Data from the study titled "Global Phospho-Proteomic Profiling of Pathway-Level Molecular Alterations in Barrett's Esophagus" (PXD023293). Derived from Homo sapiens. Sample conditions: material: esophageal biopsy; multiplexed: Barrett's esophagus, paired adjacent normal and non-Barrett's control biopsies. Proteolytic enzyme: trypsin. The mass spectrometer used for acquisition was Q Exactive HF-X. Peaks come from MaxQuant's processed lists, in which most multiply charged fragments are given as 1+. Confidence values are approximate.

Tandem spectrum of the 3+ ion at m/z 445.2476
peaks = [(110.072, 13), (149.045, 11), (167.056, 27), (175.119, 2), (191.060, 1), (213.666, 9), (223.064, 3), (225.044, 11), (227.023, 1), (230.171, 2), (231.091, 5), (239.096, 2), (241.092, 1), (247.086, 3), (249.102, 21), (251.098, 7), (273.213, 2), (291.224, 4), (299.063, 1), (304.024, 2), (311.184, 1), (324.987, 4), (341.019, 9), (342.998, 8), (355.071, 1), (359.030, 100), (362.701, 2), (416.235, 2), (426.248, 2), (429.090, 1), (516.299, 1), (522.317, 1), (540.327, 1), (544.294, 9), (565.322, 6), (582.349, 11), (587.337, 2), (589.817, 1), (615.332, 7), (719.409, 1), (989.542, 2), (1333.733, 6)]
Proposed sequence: (+229.16)-DAQAHPGRPR
Certainty: 0.99
Modified residues: a TMT 6/10/11-plex tag on the N-terminus; Molecular formula: C53[13C]4H93N20[15N]O16; Bonds covered: 6 of 9; From protein: Lysosomal alpha-glucosidase (GAA, P10253); Organism: Homo sapiens; Residues whose order the peaks leave open: P6-P9
Fragment matches:
ion	m/z
imm. H	110.07
y1	175.12
tag ion	230.17
b2	416.24
a3	516.30
b3	544.29
y5-NH3	565.32
y5	582.35
a4	587.34
b4	615.33
y6	719.41
y9	989.54
parent	1333.73